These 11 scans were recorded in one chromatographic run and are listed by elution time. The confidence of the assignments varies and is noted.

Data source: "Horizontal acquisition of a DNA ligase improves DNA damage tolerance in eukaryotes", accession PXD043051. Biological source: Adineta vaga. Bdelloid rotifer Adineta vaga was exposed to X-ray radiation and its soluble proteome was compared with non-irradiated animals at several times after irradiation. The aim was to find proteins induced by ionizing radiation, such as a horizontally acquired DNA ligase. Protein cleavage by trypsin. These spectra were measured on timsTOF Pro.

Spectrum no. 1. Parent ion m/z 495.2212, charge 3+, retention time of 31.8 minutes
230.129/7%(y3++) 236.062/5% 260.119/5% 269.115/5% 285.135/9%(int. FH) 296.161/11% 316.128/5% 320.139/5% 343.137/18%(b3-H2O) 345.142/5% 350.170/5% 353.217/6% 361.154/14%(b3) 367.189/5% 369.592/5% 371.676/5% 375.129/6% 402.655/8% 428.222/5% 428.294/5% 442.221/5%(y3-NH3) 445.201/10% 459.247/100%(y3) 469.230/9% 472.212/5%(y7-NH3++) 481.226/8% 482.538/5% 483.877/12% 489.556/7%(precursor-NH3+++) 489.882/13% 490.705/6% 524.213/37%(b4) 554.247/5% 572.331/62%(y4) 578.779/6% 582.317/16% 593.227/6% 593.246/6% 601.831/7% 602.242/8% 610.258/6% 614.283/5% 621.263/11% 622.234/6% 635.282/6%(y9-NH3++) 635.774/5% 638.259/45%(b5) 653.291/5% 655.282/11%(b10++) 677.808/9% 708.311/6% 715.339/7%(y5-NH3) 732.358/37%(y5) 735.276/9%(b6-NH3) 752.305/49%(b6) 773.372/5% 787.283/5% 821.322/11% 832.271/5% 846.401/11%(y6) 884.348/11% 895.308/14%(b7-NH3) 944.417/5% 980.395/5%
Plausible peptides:
- QS(-18.01)YYNNC(+57.02)IFHR [strong]

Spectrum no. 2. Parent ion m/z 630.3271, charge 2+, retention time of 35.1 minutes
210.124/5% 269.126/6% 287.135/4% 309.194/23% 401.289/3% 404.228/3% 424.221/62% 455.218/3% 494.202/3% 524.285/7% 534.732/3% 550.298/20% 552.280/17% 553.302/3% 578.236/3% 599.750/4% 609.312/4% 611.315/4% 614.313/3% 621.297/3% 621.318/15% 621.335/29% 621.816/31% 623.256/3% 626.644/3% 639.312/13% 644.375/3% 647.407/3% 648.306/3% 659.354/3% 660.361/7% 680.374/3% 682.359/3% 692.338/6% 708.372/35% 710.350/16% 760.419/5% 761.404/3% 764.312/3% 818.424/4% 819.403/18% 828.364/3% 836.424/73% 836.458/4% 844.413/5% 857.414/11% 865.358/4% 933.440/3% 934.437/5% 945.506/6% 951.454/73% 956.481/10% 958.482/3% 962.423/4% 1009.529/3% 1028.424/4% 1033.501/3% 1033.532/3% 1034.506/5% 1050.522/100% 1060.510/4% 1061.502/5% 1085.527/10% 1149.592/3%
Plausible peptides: none found

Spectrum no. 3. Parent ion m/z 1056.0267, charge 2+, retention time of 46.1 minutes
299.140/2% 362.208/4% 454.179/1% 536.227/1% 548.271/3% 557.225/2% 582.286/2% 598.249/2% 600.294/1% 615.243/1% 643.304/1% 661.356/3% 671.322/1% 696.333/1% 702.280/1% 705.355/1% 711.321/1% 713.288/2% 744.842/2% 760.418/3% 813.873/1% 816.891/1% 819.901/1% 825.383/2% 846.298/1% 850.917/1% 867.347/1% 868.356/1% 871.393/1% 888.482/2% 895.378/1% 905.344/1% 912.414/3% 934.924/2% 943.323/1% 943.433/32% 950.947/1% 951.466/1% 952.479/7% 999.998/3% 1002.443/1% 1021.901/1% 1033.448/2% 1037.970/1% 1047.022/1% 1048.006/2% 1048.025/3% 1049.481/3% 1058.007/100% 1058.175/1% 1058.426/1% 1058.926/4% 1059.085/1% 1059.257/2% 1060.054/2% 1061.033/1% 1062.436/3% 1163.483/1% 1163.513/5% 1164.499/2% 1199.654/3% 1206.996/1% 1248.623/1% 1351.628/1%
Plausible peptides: not identified

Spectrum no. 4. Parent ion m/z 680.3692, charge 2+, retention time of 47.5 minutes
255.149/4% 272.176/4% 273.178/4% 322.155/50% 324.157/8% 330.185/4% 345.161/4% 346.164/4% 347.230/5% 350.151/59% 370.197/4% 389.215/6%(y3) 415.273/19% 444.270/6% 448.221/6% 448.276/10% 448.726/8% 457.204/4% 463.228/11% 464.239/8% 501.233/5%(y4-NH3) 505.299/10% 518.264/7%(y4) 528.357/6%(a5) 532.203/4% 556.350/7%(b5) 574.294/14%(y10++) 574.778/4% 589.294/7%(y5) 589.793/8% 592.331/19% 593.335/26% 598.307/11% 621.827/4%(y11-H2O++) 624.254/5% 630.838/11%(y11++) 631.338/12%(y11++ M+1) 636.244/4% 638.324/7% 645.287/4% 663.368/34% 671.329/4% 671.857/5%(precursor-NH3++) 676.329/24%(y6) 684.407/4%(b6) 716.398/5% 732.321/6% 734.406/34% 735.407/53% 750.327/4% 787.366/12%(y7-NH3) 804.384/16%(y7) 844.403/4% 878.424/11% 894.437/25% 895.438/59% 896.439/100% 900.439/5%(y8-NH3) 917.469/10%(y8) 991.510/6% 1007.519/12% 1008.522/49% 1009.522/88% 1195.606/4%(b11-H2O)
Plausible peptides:
- VLT(-18.01)FLQSAENQK [weak]

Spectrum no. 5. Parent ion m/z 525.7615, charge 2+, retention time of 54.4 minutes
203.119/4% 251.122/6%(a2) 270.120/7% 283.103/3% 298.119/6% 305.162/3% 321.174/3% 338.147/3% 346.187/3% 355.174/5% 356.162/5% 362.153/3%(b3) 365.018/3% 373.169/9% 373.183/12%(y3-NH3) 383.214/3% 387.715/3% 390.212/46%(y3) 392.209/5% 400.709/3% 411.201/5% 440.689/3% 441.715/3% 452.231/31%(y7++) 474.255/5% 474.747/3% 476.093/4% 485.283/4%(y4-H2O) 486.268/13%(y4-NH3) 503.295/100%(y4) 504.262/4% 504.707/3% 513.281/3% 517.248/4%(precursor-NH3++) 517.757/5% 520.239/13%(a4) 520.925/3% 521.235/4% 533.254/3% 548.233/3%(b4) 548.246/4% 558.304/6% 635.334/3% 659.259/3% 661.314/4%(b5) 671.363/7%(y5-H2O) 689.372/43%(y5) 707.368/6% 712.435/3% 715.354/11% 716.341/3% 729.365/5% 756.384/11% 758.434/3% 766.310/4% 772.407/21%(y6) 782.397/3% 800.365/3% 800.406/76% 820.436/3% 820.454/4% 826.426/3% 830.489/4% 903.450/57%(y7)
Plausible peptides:
- FMT(-18.01)WLTNR [strong]

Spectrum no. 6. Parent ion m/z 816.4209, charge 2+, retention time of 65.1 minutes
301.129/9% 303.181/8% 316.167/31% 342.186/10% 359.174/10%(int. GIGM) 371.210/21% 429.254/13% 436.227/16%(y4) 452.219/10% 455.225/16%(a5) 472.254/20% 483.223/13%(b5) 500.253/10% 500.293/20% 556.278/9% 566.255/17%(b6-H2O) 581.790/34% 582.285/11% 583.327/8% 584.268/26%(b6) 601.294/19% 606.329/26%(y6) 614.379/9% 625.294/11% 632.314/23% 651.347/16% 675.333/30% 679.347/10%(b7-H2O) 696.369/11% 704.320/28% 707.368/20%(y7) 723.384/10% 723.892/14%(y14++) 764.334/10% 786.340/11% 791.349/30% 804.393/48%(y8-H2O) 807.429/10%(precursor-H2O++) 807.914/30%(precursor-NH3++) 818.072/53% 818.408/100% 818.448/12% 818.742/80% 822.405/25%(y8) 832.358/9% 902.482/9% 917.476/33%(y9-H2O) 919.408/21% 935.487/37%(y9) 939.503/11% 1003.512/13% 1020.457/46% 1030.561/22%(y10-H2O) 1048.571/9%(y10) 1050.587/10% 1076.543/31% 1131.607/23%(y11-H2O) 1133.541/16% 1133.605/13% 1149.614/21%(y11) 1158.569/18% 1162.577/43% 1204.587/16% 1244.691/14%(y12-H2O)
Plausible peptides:
- ANN(-17.03)SLTIIDTGIGMTK [very weak]
- AN(-17.03)NSLTIIDTGIGMTK [very weak]
The site of the modification is ambiguous.

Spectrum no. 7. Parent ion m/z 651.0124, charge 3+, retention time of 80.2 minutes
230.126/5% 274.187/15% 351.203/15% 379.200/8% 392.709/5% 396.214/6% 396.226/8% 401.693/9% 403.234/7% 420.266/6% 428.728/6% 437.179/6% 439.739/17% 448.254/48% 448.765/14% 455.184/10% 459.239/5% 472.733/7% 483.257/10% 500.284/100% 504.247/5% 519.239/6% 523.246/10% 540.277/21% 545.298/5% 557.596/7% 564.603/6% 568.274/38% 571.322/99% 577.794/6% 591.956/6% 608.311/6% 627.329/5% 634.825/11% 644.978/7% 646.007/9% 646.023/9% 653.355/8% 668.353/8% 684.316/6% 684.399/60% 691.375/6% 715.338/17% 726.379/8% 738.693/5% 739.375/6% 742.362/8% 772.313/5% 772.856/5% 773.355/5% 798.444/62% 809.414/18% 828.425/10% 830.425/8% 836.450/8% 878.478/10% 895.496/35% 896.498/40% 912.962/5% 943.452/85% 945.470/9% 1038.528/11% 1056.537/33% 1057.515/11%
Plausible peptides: no reliable match

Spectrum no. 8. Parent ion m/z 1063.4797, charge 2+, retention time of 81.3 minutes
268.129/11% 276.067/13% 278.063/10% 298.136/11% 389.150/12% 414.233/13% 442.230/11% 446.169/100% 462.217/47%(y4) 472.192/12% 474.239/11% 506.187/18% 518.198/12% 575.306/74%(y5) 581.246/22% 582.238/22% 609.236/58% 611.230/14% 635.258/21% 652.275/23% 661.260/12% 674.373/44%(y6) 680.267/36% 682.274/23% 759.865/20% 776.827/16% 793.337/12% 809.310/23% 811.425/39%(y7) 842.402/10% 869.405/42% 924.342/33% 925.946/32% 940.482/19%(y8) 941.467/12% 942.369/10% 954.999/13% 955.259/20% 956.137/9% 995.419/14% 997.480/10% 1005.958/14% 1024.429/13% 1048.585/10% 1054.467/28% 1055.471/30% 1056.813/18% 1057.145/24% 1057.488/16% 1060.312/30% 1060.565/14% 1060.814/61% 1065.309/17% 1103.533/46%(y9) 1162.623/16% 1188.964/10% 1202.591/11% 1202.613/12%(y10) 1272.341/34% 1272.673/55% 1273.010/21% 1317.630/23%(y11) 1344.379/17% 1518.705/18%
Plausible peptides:
- EC(+57.02)LGFAEDVYEHVLGEEK with an M+2 precursor [strong]

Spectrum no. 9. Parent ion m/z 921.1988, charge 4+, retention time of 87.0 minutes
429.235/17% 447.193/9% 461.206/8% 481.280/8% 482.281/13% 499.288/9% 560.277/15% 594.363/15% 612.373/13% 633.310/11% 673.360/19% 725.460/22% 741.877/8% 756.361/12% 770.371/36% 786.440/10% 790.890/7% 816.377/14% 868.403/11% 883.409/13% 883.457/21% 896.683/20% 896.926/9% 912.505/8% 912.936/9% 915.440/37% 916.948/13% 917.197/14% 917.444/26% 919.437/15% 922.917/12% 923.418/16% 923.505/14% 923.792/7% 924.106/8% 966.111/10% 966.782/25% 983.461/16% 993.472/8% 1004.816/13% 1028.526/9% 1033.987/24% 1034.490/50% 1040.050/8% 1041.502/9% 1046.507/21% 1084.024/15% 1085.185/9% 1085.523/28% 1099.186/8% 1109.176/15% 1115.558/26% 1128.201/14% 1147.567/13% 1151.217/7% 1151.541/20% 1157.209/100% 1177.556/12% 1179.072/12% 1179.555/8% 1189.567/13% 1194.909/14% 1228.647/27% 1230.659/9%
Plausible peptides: none found

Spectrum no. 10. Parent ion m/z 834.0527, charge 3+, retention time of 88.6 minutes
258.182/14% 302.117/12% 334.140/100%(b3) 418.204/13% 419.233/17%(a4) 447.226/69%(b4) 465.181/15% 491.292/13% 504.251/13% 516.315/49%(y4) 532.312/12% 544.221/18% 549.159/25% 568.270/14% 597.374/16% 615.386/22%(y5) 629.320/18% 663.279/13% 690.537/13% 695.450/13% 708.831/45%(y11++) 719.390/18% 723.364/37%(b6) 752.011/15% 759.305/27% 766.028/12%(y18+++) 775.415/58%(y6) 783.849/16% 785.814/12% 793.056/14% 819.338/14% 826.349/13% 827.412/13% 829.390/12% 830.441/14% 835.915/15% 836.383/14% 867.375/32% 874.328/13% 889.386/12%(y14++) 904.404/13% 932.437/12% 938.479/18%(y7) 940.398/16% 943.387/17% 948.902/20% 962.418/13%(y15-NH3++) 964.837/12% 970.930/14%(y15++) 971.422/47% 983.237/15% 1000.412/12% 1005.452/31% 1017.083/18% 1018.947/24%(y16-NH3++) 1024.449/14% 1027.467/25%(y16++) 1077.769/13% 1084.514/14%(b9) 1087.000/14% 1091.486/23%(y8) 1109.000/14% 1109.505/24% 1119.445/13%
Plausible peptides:
- GFEIIYMTEPIDEYC(+57.02)VQQLK plus an aluminium ion in place of three protons (+23.958 Da), site not determined [strong]

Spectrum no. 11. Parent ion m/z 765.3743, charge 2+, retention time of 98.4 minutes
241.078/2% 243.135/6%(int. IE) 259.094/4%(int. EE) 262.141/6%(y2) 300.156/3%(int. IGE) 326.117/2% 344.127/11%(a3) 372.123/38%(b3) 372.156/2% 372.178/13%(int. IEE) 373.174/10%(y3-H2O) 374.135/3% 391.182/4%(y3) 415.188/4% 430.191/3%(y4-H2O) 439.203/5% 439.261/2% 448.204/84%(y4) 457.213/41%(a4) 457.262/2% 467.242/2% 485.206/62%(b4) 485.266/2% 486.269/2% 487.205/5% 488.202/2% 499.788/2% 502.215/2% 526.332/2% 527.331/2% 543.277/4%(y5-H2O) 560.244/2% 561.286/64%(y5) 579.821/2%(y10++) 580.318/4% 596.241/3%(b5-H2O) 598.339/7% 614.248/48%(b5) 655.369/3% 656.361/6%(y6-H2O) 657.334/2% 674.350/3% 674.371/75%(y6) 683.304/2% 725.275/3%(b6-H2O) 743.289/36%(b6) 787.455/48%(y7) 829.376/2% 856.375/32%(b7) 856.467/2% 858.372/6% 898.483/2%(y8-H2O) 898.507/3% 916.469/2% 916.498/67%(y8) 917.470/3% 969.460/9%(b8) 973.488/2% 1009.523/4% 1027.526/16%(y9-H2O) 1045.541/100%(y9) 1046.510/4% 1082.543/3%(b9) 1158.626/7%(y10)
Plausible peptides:
- C(+39.99)DLIEEIIIGEDK [moderate]